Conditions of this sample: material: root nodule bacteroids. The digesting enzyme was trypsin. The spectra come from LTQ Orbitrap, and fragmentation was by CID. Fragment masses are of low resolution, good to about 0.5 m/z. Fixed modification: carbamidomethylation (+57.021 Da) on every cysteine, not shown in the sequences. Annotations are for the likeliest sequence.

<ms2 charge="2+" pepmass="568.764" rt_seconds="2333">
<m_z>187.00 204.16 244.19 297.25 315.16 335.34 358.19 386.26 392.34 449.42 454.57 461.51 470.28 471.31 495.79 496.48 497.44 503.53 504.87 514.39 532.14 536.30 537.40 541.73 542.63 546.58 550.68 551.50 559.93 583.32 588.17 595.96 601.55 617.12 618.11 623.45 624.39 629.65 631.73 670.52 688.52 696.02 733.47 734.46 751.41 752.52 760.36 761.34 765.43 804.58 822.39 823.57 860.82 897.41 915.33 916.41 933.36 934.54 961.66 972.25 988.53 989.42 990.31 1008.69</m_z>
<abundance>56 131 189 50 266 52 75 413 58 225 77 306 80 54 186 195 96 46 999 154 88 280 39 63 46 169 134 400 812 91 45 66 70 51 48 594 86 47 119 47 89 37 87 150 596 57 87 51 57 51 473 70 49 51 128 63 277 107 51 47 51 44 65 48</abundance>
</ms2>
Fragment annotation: y2 +GK (204.16) | y3 +M (335.34) | y4 +G (392.34) | y5 +G (449.42) | y6 +S (536.30) | y7 +S (623.45) | y8 +Q (751.41) | y9 +A (822.39) | y10++ +W (504.87) | b3 +GAW (315.16) | b4 +A (386.26) | b5 +Q (514.39) | b10 (933.36) | y8-H2O (733.47) | y8-NH3 (734.46) | b3-H2O (297.25) | b6-H2O (583.32) | a4 (358.19) | p-H2O++ (559.93) | y6 isotope (537.40) | y7 isotope (624.39) | y8 isotope (752.52) | y9 isotope (823.57) | b10 isotope (934.54)
Peptide call: GAWAQSSGGMGK
Chance of being right: 0.99
Formula: C47H73N15O16S | Theoretical neutral mass: 1135.5080 Da | Bonds covered: 9 of 11 | Observed mass: 1135.513 Da | Stretches of unproven order: G1-A2, G11-K12